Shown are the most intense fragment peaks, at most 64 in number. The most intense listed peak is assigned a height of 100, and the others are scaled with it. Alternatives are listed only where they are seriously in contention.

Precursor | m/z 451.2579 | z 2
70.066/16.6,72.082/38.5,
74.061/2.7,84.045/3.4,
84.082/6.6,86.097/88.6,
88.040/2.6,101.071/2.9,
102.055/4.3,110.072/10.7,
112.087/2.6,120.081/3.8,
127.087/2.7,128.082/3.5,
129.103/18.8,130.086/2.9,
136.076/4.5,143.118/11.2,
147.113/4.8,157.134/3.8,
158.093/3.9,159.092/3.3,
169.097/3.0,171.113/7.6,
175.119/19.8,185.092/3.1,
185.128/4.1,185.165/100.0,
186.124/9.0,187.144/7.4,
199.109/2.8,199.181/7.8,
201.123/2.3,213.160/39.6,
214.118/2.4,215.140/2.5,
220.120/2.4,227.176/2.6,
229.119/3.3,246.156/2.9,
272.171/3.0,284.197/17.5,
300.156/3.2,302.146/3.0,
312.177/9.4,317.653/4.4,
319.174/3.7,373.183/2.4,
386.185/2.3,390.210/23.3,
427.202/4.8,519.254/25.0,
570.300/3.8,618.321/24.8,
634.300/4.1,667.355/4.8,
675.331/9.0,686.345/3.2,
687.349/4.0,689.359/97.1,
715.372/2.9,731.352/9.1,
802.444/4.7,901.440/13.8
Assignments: y1 +R at 175.119, y3 +GS at 319.174, y4 +A at 390.210, y5 +E at 519.254, y6 +V at 618.321, y7 +A at 689.359, y8 +I at 802.444, b2 +VI at 213.160, b3 +A at 284.197, y1-17 at 158.093, y3-17 at 302.146, y4-17 at 373.183, a2 at 185.165, int AV-28 at 143.118, int IA-28 at 157.134, int AV at 171.113, int IA at 185.128, int VE-28 at 201.123, int VE at 229.119, int AVE at 300.156, imm(V) at 72.082, imm(E-18) at 84.045, imm(L/I) at 86.097, imm(E) at 102.055, imm(R-17) at 112.087
Candidate: VIAVEAGSR
Est. probability: 0.99
Modifications: none
Elemental formula: C38H68N12O13
Calculated mass: 900.5029 Da
Mass error: -1.8 ppm
Intensity explained: 72%
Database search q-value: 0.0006
Source protein: Tryptophan synthase (SMACR_08139, A0A8S8ZDN7)
Organism: Sordaria macrospora
Observed mass: 900.501 Da
Order not fixed by the main ion series: G7-S8

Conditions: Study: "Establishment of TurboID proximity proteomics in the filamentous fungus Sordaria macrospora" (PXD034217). Species: Sordaria macrospora. Cleaved with trypsin. The instrument was Q Exactive HF. Peaks come from MaxQuant's processed lists, in which most multiply charged fragments are given as 1+.